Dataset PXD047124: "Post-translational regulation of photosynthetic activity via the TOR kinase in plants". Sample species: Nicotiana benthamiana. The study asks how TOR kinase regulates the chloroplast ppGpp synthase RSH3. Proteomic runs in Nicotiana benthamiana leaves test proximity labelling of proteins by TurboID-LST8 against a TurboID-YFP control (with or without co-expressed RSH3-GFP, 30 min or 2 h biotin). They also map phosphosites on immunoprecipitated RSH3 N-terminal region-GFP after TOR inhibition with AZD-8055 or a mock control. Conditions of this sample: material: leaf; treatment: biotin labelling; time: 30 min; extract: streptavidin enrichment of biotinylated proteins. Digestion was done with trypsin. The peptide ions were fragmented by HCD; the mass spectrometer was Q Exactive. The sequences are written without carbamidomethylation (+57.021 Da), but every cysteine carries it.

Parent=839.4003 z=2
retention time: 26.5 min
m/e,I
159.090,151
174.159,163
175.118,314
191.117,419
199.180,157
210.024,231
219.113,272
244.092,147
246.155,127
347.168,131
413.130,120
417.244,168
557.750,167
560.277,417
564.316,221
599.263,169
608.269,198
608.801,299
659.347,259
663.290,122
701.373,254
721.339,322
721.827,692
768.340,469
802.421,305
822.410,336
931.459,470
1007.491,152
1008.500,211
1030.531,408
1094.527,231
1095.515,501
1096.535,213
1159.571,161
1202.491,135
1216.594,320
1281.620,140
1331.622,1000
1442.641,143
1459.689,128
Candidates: {"AFQN(+0.98)GEVETHFIER": "very strong"}
Modified residues: deamidation on N4; Chemical formula: C74H108N20O25; Error: +3.9 ppm; Measured neutral mass: 1676.786 Da; Order taken from the database: A1-F2, I12-E13
Labelled peaks:
y1: 175.118
y3: 417.244
y4: 564.316
y5: 701.373
y6: 802.421
y7: 931.459
y8: 1030.531
y9: 1159.571
y10: 1216.594
y10 2+: 608.801
y11: 1331.622
y12: 1459.689
b2: 219.113
b3: 347.168
b10 2+: 557.750
y12-NH3: 1442.641
y12-H2O 2+: 721.339
y12-NH3 2+: 721.827
a2: 191.117
QN(+0.98) internal: 244.092